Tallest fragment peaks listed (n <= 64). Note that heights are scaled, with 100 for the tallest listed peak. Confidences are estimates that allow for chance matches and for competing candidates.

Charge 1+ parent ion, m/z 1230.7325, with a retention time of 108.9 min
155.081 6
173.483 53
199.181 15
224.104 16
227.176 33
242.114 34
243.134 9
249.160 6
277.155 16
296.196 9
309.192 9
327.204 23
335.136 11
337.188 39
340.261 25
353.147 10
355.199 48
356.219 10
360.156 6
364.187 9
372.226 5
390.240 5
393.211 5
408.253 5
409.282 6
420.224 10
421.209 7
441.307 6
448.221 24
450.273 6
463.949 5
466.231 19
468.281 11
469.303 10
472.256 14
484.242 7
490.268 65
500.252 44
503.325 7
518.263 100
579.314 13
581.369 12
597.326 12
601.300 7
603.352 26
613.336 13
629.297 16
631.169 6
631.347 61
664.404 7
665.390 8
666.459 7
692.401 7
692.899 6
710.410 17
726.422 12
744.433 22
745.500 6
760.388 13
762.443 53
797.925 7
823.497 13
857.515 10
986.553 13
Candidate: LLLEPGSLYIL, probability 0.99
Mods: none; Elemental formula: C60H99N11O16; Precursor mass error: -1.5 ppm; Bonds covered: 7 of 10; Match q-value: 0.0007; Organism: Homo sapiens; Order taken from the database: G6-S7
Interpreted peaks: 199.181 a2; 227.176 b2; 340.261 b3; 390.240 y3-H2O; 408.253 y3; 441.307 a4; 469.303 b4; 503.325 y4-H2O; 665.390 y6; 692.401 b7-H2O; 710.410 b7; 744.433 y7-H2O; 762.443 y7; 823.497 b8; 986.553 b9

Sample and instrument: The biological source of the sample is Homo sapiens. Experimental condition: run type: fraction series; strain: SK-N-MC expressing HLA-A*02:01; material: cells; health: Ewing sarcoma; treatment: untreated; extract: HLA class I peptides (bb7.2 immunoprecipitation); fraction: 9. Data were acquired on peptides that had not been treated with a protease. Mass spectrometer used: Orbitrap Fusion.